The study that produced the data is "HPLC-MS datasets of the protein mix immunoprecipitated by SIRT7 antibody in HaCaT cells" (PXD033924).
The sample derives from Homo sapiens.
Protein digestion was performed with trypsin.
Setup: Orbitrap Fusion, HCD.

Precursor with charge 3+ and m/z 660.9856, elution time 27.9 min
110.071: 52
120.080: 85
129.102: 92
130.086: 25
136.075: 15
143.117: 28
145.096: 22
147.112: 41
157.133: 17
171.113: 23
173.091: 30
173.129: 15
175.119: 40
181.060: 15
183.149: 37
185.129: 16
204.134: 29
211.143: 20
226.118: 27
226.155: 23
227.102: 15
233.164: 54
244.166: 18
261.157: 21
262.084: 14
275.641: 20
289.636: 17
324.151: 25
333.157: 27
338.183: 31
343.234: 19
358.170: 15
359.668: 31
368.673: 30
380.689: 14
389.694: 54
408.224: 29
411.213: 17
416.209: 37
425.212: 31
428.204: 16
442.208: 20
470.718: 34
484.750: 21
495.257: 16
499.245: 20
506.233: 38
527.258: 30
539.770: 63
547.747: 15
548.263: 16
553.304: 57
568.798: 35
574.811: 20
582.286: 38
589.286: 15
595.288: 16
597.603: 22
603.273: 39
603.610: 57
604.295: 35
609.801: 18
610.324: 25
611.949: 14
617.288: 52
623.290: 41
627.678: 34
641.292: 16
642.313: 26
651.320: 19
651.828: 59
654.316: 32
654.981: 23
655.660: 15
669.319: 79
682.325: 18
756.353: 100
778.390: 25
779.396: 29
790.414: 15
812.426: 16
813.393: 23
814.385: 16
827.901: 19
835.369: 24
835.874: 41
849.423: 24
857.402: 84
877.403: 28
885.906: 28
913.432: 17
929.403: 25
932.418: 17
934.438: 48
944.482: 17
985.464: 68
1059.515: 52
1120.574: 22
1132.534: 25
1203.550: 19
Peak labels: 147.112 y1; 204.134 y2; 408.224 y4; 495.257 y5; 582.286 y6; 669.319 y7; 756.353 y8; 857.402 y9; 985.464 y11; 1132.534 y12; 1203.550 y13; 885.906 y18 2+; 934.438 y19 2+; 623.290 y19 3+; 211.143 b2; 778.390 b7; 389.694 b7 2+; 849.423 b8; 425.212 b8 2+; 527.258 b10 2+; 129.102 y1-H2O; 130.086 y1-NH3; 651.320 y7-H2O; 877.403 y18-NH3 2+; 380.689 b7-H2O 2+; 416.209 b8-H2O 2+; 604.295 b12-H2O 2+; 183.149 a2; 654.981 parent-H2O 3+; 110.071 imm. H; 120.080 imm. F
Possible peptides:
1) LPQQSHSAFGATSSSSGFGK: 99%
Formula: C85H129N25O30; Precursor error: +0.6 ppm; Share of listed intensity explained: 42%; Cleavages seen: 14 of 19; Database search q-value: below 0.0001; Source protein: ATP-dependent RNA helicase DDX42 (DDX42, Q86XP3); Species: Homo sapiens; Order taken from the database: Q3-S7, G17-F18